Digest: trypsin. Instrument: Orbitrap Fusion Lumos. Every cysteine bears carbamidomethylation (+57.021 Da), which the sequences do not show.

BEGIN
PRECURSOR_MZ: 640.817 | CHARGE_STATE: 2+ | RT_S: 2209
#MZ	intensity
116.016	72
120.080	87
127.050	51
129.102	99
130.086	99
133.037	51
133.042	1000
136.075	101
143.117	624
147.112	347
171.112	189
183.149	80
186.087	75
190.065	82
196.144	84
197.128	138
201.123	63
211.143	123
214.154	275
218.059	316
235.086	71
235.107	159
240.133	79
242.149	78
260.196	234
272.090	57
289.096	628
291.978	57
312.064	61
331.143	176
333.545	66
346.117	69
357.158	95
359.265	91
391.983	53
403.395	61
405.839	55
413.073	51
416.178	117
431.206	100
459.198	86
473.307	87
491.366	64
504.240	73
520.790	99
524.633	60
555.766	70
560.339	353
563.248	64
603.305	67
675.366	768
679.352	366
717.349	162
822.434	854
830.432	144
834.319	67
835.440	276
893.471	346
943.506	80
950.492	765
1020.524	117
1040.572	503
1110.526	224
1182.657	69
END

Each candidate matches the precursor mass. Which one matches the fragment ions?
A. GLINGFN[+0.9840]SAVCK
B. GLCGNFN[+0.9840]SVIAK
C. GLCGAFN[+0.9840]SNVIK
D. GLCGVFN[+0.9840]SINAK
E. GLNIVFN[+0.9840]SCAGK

Result: C, GLCGAFN[+0.9840]SNVIK. Matched b and y ions per candidate: 5 for A, 7 for B, 14 for C, 7 for D and 4 for E.

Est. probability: 99%
Annotation: imm F = 120.080 | y1-H2O = 129.102 | y1-NH3 = 130.086 | imm C(cam) = 133.042 | a2 = 143.117 | y1 = 147.112 | b2 = 171.112 | CG-CO internal = 190.065 | CG internal = 218.059 | y2 = 260.196 | CGA internal = 289.096 | b3 = 331.143 | y3 = 359.265 | N[+0.9840]SNV internal = 416.178 | a5 = 431.206 | b5 = 459.198 | y4 = 473.307 | y10(2+) = 555.766 | y5 = 560.339 | y11-H2O(2+) = 603.305 | y6 = 675.366 | y7 = 822.434 | y8 = 893.471 | y9 = 950.492 | y10 = 1110.526